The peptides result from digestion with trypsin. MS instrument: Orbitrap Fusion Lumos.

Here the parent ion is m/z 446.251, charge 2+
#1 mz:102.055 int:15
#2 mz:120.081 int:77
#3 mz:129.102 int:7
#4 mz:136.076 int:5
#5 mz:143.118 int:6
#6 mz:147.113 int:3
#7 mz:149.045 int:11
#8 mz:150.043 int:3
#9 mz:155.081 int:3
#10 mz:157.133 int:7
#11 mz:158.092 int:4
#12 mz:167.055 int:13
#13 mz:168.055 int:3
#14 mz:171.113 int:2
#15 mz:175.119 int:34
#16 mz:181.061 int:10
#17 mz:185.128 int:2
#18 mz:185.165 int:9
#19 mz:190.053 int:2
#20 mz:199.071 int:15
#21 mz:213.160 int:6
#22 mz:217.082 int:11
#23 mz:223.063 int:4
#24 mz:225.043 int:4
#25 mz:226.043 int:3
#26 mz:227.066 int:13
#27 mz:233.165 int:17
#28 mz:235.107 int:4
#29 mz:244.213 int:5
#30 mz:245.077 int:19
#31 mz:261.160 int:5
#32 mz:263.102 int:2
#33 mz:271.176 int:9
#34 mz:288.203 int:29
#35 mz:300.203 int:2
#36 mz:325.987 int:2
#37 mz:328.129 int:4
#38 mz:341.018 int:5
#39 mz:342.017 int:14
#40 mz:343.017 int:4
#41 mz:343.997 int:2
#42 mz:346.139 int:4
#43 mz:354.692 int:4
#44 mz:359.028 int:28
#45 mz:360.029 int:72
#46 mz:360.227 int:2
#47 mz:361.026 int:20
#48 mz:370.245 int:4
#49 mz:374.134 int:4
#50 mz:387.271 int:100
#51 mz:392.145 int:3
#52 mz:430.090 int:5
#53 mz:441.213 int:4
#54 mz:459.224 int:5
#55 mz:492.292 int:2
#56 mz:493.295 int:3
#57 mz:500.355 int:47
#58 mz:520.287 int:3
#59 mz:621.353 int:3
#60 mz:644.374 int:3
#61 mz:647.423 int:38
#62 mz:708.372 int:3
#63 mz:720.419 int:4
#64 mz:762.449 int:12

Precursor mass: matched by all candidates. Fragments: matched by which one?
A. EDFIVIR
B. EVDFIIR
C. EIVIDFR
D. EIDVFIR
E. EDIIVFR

A
Count the b and y ions that match: 8 for A, 3 for B, 2 for C, 3 for D and 4 for E.

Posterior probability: 0.99
Ion assignments: a1+ at 102.055; F immonium at 120.081; y1-NH3+ at 158.092; y1+ at 175.119; int. IV-CO at 185.165; int. IV at 213.160; a2+ at 217.082; b2-H2O+ at 227.066; int. FI-CO at 233.165; int. DF-CO at 235.107; b2+ at 245.077; int. FI at 261.160; int. DF at 263.102; y2-NH3+ at 271.176; y2+ at 288.203; int. FIV at 360.227; y3-NH3+ at 370.245; b3-H2O+ at 374.134; y3+ at 387.271; b3+ at 392.145; y4+ at 500.355; y5+ at 647.423; y6+ at 762.449